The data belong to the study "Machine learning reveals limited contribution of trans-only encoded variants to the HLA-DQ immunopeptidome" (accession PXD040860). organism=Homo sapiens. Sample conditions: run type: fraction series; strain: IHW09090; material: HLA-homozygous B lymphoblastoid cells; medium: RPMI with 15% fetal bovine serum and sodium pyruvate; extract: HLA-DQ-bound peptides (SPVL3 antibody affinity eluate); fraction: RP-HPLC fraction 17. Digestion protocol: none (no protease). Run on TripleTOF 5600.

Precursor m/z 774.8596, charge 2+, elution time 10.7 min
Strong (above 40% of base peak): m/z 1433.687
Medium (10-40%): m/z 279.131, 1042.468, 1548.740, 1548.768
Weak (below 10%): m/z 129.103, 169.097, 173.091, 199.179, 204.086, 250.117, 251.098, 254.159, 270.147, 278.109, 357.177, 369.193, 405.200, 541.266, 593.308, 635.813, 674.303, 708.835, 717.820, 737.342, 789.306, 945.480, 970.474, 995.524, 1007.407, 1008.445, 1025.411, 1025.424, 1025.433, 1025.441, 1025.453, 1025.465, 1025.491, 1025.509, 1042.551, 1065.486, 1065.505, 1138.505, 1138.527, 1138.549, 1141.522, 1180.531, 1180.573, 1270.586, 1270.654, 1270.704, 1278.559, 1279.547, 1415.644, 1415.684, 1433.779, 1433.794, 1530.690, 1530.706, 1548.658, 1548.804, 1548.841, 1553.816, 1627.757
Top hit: PRDNGSRSGDLPYD
ID confidence: 0.40
Competing matches: DPRDNGSRSGDLPY, 0.20
Another sequence also explains some of the peaks.
Measured neutral mass: 1547.705 Da
Marked peaks (best match): 254.159 b2, 369.193 b3, 717.820 y13-NH3 2+, 1025.441 b10-NH3, 1042.468 b10, 1138.527 b11-NH3, 1180.531 y11, 1415.684 b13